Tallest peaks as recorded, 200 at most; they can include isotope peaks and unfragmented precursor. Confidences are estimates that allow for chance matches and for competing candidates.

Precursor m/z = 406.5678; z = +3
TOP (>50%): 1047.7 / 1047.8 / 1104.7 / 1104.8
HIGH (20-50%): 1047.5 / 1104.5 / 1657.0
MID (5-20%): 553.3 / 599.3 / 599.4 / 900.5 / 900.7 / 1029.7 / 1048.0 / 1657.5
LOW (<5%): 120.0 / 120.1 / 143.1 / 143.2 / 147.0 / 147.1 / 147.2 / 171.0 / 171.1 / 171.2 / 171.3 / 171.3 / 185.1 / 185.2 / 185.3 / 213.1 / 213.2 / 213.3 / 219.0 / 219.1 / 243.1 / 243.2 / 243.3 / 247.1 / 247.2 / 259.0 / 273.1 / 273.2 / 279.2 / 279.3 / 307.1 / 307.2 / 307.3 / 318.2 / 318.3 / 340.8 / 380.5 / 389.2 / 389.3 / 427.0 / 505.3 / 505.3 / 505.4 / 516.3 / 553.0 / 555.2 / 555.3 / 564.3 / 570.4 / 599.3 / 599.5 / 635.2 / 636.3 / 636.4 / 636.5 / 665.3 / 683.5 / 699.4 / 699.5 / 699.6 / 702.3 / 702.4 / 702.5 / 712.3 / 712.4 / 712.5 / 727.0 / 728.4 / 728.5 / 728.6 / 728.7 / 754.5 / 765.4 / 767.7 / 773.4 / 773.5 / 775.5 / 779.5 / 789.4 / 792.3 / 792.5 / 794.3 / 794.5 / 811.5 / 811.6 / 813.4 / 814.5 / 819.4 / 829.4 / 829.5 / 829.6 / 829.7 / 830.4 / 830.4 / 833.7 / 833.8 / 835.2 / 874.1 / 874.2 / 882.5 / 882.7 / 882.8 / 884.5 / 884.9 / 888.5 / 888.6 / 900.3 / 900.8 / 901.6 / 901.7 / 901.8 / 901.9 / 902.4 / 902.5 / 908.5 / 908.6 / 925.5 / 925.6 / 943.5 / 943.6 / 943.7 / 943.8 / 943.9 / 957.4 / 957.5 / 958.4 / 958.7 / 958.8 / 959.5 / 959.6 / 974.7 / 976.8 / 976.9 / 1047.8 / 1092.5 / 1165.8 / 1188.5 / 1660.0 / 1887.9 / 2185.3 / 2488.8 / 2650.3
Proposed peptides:
* IGFATPDQLKK | 98%
Protein: Thioredoxin (trxA, A0AAE2EII2); Location: 89-99; Observed mass: 1216.682 Da; Termini: one end was not made by the enzyme
Matched peaks: 728.5: y6 | 829.7: y7 | 900.7: y8 | 1047.7: y9 | 1104.7: y10 | 553.3: y10^2 | 171.1: b2 | 882.7: y8-H2O | 1029.7: y9-H2O

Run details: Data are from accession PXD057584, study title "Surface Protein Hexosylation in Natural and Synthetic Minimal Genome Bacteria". The study's record names Mycoplasmoides genitalium G37 and Mycoplasma mycoides subsp. capri str. GM12. The sample: strain: JCVI-Syn3A; material: membrane-enriched cell fraction; genotype: synthetic minimal genome; medium: SP4 medium with 3 mg/mL maltose; time: stationary phase; extract: trypsin/Lys-C digest, C18 cleanup. The peptides come from proteins digested with trypsin. MS used: LTQ Orbitrap Velos Pro. The fragment scans are low resolution (about ±0.5 m/z).